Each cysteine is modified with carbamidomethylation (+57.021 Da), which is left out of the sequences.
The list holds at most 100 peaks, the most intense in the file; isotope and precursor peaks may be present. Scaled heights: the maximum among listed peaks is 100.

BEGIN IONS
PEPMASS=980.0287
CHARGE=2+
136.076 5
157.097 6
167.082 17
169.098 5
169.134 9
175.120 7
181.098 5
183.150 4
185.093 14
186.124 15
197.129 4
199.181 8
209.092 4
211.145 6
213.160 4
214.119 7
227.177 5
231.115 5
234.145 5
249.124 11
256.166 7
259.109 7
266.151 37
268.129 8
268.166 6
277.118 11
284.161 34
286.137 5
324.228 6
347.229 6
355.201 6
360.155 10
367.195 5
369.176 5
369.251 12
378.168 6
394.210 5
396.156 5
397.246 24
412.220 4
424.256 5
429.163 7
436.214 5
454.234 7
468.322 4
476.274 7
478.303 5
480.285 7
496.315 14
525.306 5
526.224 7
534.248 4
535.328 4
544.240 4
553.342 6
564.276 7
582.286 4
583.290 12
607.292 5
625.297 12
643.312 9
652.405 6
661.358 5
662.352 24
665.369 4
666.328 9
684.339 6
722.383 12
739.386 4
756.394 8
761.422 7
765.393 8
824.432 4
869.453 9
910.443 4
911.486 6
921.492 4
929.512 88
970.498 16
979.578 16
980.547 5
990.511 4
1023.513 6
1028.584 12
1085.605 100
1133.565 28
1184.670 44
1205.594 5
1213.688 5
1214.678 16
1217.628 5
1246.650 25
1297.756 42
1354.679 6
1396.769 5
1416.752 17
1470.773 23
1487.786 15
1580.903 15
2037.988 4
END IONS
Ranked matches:
* EFTPSVLVGVPAVWETVK as its M+1 isotope (90%)
Bonds covered: 11 of 17
Ions assigned: a2 at 249.124, VGV internal at 256.166, b2-H2O at 259.109, PSV-H2O internal at 266.151, VPA internal at 268.166, b2 at 277.118, PSV internal at 284.161, y3 at 347.229, b3-H2O at 360.155, VLVG internal at 369.251, b3 at 378.168, PSVL internal at 397.246, y4 at 476.274, PSVLV internal at 496.315, b5-H2O at 544.240, PAVWE internal at 583.290, b6-H2O at 643.312, y5 at 662.352, PAVWET internal at 684.339, b7-H2O at 756.394, y6 at 761.422, y8 at 929.512, y9 at 1028.584, y10 at 1085.605, y11 at 1184.670, y12 at 1297.756, y15 at 1580.903

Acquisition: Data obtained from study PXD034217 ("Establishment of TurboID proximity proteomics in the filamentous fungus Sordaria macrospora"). Sample species: Sordaria macrospora. Recorded for this sample: material: mycelium; medium: Sordaria Westergaard's medium with 50 nM biotin and 40 mg/L arginine; time: 4 days growth; treatment: biotin boost 10 µM, 30 min; extract: biotin affinity purification (Strep-Tactin). The digest was prepared with trypsin. Instrument used: Q Exactive HF. The peak lists were processed by MaxQuant, which moves fragments of known charge to their 1+ m/z.